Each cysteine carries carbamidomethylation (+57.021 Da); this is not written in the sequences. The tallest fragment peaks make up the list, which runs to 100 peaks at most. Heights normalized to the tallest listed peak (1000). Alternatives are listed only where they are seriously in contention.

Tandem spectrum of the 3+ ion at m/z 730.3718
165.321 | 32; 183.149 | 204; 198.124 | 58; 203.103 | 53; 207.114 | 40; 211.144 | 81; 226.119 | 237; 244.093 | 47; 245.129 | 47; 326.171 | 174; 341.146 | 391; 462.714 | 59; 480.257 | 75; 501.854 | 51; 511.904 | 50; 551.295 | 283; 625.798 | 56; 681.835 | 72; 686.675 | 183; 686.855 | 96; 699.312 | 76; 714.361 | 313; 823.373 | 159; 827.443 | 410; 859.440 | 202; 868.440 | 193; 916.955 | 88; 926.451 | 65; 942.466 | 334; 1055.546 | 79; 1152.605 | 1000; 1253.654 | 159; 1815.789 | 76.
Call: LPQDPTFHTPLDLYAYARA [very strong]
Modifications: none
Formula: C102H149N25O29
Cleavages seen: 10 of 18
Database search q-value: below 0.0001
Neutral mass: 2188.094 Da
Order not fixed by the main ion series: L1-P2, Q3-D4, P5-H8, Y16-A19
What each peak is:
1152.605 → y10
827.443 → y7
341.146 → internal-PQD
942.466 → y8
714.361 → y6
551.295 → y5
226.119 → internal-PQ
183.149 → a2
859.440 → y15-H2O^2+
868.440 → y15^2+
326.171 → internal-PLD
1253.654 → y11
686.855 → y12-H2O^2+
916.955 → y16-H2O^2+
211.144 → b2
1055.546 → y9
480.257 → y4
681.835 → b12^2+
198.124 → internal-PQ-CO
244.093 → internal-QD

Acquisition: MHC-II (I-Ab) complexes were immunoprecipitated with Y-3P antibody, acid-eluted and cleaned by SCX and C18 solid-phase extraction. Bacterial pellets were lysed in SDC and digested with Lys-C/trypsin. Nano-LC C18 reversed phase with positive-mode HCD DDA on a Q Exactive. Digestion enzyme: none used. MS used: Q Exactive.